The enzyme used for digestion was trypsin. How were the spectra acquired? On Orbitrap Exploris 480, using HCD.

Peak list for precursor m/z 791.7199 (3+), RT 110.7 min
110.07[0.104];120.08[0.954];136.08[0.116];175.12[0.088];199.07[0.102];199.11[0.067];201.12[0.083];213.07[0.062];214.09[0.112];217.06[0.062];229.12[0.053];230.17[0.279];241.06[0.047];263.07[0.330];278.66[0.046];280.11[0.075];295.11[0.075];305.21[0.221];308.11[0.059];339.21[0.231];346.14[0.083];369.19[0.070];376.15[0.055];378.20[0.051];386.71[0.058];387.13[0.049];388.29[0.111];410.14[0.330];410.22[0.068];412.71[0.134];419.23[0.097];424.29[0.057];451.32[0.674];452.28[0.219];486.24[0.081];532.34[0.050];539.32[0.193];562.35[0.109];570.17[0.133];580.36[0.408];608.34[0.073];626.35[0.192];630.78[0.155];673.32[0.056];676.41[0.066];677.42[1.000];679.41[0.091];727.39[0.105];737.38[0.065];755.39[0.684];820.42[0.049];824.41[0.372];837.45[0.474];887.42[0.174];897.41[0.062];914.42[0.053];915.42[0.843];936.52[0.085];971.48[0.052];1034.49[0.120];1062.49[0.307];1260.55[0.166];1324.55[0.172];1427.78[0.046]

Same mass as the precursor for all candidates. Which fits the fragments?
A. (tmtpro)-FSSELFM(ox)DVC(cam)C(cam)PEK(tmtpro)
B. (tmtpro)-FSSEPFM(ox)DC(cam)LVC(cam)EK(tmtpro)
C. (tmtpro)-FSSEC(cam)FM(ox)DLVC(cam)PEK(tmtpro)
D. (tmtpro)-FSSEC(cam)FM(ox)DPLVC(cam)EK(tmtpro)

C

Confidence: 99%
Labelled peaks:
mz,ion
120.08,imm(F)
201.12,internal DL-28
229.12,internal DL
263.07,internal M(ox)D
280.11,internal C(cam)F-28
295.11,internal FM(ox)
305.21,tag ion
308.11,internal C(cam)F
339.21,y3(2+)
376.15,internal M(ox)DL
387.13,internal C(cam)PE
410.14,internal FM(ox)D
410.22,y4-18(2+)
419.23,y4(2+)
424.29,a1
451.32,y1
452.28,b1
539.32,b2
562.35,y2-18
570.17,internal C(cam)FM(ox)D
580.36,y2
608.34,b3-18
626.35,b3
677.42,y3
727.39,a4
737.38,b4-18
755.39,b4
820.42,y4-17
837.45,y4
887.42,a5
897.41,b5-18
915.42,b5
936.52,y5
1034.49,a6
1062.49,b6
1260.55,b8-64
1324.55,b8